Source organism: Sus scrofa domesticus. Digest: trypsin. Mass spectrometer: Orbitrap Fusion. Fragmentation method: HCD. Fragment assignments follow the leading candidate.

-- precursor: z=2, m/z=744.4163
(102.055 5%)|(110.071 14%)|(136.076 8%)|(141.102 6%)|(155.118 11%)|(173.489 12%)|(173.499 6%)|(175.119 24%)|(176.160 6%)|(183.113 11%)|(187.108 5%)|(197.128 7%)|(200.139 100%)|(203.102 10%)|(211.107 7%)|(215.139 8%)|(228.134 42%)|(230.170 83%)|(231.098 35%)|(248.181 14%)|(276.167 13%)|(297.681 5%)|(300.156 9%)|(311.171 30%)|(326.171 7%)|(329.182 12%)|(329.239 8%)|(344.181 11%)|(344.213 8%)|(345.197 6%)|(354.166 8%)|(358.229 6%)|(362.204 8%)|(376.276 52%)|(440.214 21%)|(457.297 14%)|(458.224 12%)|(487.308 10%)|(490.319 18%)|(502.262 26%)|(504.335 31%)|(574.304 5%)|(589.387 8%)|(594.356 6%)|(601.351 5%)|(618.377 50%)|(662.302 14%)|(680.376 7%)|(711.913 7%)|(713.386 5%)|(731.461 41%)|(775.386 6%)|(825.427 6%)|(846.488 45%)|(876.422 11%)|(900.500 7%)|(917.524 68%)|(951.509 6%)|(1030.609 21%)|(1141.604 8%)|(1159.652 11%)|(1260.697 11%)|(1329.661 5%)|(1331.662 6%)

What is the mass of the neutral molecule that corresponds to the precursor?
1486.818 Da. Working: subtract the proton mass 1.00728 from the m/z, then multiply by 2.

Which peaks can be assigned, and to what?
376.28 y1 +K[+229.1629]; 504.34 y2 +Q; 618.38 y3 +N; 731.46 y4 +L; 846.49 y5 +D; 917.52 y6 +A; 1030.61 y7 +I; 1159.65 y8 +E; 1260.70 y9 +T; 228.13 b2 +NI; 329.18 b3 +T; 458.22 b4 +E; 487.31 y2-NH3; 601.35 y3-NH3; 900.50 y6-NH3; 211.11 b2-NH3; 311.17 b3-H2O; 440.21 b4-H2O; 200.14 a2; 197.13 IT-H2O internal; 203.10 TE-CO internal; 215.14 IT internal; 231.10 TE internal; 300.16 IAD internal; 326.17 ITE-H2O internal; 344.18 ITE internal; 102.06 immonium E; 230.17 cleaved tag

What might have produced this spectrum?
NITEIADLNQK[+229.1629]
Confidence: 99%
Close rivals: none in contention

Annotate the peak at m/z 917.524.
m/z: 917.524 | Ion: y6 | Description: the last 6 residues (ADLNQK), charge 1+

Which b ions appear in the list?
b2, b3 and b4.

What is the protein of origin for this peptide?
Troponin I, cardiac muscle (TNNI3, A0A8D1N9E9), residues 184 to 194 (other genes whose proteins hold it: 6).